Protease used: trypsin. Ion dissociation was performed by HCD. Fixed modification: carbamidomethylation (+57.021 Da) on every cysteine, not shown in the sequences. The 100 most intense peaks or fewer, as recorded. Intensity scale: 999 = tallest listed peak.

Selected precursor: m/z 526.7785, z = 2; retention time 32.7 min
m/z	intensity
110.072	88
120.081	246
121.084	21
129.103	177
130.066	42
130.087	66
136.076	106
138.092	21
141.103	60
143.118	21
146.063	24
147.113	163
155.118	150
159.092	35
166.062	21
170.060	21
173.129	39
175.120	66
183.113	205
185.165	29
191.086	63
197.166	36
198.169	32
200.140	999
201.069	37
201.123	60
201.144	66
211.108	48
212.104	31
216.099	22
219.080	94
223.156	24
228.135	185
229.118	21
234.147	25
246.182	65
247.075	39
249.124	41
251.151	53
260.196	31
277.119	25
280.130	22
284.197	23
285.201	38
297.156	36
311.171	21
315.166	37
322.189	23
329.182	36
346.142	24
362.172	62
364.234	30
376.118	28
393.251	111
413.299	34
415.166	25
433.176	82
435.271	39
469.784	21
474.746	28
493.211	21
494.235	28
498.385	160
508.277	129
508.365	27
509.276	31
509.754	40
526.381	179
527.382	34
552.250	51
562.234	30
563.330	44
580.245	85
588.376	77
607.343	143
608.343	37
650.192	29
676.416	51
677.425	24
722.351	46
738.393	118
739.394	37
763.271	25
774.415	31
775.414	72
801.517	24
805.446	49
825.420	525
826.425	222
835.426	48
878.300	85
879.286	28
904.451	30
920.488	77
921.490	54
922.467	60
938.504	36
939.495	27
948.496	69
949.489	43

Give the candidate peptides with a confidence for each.
1. NLSMVDFVK (prob. 99%)

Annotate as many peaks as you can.
imm(F) = 120.081 | imm(F) isotope = 121.084 | y(1)-H2O = 129.103 | y(1)-NH3 = 130.087 | y(1) = 147.113 | int(LS-CO) = 173.129 | int(LS-H2O) = 183.113 | int(SM-CO) = 191.086 | a(2) = 200.140 | int(SM-H2O) = 201.069 | int(LS) = 201.123 | a(2) isotope = 201.144 | b(2)-NH3 = 211.108 | int(SM) = 219.080 | b(2) = 228.135 | y(2) = 246.182 | b(3)-H2O = 297.156 | b(3) = 315.166 | int(MVD) = 346.142 | int(VDF) = 362.172 | y(3) = 393.251 | int(SMVD) = 433.176 | int(MVDF) = 493.211 | y(4) = 508.277 | y(4) isotope = 509.276 | y(5) = 607.343 | y(5) isotope = 608.343 | y(6) = 738.393 | y(6) isotope = 739.394 | y(7) = 825.420 | y(7) isotope = 826.425 | y(8)-H2O = 920.488 | y(8)-H2O isotope = 921.490 | y(8) = 938.504

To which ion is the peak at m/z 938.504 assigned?
The identity of the m/z 938.504 peak is y(8): the last 8 residues (LSMVDFVK), charge 1+.

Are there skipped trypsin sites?
The peptide contains none.

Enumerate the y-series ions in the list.
y1, y2, y3, y4, y5, y6, y7 and y8.

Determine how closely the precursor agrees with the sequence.
With a calculated m/z of 526.7759, the error comes to +5.0 ppm.